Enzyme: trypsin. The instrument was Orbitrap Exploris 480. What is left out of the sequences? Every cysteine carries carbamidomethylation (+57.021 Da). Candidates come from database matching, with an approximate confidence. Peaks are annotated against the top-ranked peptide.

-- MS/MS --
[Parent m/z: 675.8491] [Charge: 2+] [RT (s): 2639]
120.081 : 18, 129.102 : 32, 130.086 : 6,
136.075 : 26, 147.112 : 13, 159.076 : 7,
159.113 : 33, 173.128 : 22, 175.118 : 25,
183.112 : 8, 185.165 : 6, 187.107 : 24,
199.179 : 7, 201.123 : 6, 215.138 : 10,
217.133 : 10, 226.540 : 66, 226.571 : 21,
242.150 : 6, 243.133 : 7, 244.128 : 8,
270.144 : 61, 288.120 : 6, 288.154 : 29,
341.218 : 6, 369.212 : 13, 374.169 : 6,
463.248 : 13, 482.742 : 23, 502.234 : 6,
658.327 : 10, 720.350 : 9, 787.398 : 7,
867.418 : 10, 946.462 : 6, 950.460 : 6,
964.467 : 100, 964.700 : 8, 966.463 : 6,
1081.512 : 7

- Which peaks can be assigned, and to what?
  y1 +K at 147.112 | y5 at 463.248 | y7 +EQ at 720.350 | y8 +F at 867.418 | y9 +P at 964.467 | y9^2 at 482.742 | b2 +SV at 187.107 | b3 +T at 288.154 | y1-18 at 129.102 | y1-17 at 130.086 | y2-17 at 201.123 | y9-18 at 946.462 | b3-18 at 270.144 | b4-18 at 369.212 | a2 at 159.113 | internal-TG at 159.076 | internal-PFE at 374.169 | F immonium at 120.081

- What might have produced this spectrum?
  SVTVPFEQTGSAK
Confidence: 0.99
Competing matches: none

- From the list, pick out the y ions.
  y1, y5, y7, y8 and y9.

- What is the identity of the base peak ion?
  The ion y9 gives the peak at m/z 964.467; it corresponds to the last 9 residues (PFEQTGSAK), charge 1+.